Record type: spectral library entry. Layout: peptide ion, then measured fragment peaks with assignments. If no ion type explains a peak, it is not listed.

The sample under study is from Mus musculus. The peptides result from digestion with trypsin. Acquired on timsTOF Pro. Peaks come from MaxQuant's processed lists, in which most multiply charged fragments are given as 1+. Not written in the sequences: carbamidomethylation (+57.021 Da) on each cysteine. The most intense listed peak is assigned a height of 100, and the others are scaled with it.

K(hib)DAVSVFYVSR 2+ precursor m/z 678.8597
383.191,2.4 "b3-H2O"
401.201,2.4 "b3"
472.276,3.9 "a4"
482.263,1.6 "b4-H2O"
500.270,4.3 "b4"
587.313,6.3 "b5"
686.377,6.8 "b6"
857.447,5.1 "y7"
956.524,5.5 "y8"
1027.557,2.0 "y9"
1142.584,2.3 "y10"
1356.713,100.0 "parent"
Match probability: 0.90

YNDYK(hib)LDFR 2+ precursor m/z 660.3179
250.118,7.0 "a2"
261.087,2.5 "b2-NH3"
278.113,12.6 "b2"
322.184,9.3 "y2"
393.139,4.7 "b3"
437.212,19.2 "y3"
550.297,35.9 "y4"
556.198,7.2 "b4"
607.270,5.7 "internal NDYK(hib)"
753.311,9.1 "b5-NH3"
764.429,41.5 "y5"
770.332,8.5 "b5"
883.422,9.4 "b6"
927.485,23.4 "y6"
998.443,3.0 "b7"
1042.520,56.7 "y7"
1139.540,3.5 "y8-NH3"
1156.572,16.3 "y8"
1319.630,100.0 "parent"
Match probability: 0.90

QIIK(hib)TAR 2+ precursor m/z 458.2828
242.152,6.6 "b2"
246.152,8.0 "y2"
281.172,9.1 "y4²⁺"
347.205,22.7 "y3"
449.281,42.6 "parent-H2O²⁺"
561.334,52.6 "y4"
653.387,13.7 "b5-NH3"
674.417,100.0 "y5"
787.502,14.7 "y6"
Match probability: 0.85

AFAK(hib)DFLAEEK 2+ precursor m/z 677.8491
219.112,3.3 "b2"
276.151,7.0 "y2"
286.174,1.6 "internal AK(hib)"
290.150,3.6 "b3"
405.194,2.2 "y3"
433.248,1.4 "internal FAK(hib)"
475.757,1.9 "b8²⁺"
476.232,7.6 "y4"
504.284,2.8 "b4"
559.788,3.3 "y9-H2O²⁺"
591.317,3.2 "a5"
619.303,3.8 "b5"
736.381,10.1 "y6"
851.415,42.5 "y7"
879.462,5.1 "b7"
1065.545,19.5 "y8"
1079.559,1.3 "b9"
1119.572,2.8 "y9-NH3"
1136.583,60.4 "y9"
1283.654,9.7 "y10"
1354.689,100.0 "parent"
Match probability: 0.90